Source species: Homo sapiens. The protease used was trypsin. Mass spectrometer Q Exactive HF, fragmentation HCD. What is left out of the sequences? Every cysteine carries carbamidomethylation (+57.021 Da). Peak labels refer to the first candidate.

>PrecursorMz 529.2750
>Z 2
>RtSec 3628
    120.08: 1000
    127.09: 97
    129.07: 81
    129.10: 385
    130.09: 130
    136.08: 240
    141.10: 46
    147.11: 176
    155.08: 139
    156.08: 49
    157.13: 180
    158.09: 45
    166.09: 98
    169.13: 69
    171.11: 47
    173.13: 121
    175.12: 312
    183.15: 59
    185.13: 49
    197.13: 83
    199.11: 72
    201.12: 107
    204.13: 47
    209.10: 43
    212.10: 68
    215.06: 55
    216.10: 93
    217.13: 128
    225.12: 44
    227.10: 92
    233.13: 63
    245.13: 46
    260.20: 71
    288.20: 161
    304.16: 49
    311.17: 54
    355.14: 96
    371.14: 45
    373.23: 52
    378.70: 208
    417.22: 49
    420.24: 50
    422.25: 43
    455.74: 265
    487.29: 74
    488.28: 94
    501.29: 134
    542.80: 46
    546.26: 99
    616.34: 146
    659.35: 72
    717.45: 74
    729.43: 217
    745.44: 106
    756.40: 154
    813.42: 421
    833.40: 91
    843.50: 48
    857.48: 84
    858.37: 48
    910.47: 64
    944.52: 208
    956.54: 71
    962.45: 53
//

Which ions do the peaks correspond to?
175.12,y1
417.22,y3
546.26,y4
659.35,y5
756.40,y6
378.70,y6^2
813.42,y7
910.47,y8
455.74,y8^2
245.13,b2
158.09,y1-NH3
217.13,a2
120.08,immonium F

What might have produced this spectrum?
FPGPLENQR
How sure: firm
Probably co-isolated: ISQLQAELR/2 at m/z 529.30, with b2 201.12, y2 288.20, y4 488.28, y5 616.34, y6 729.43, y7 857.48, y8 944.52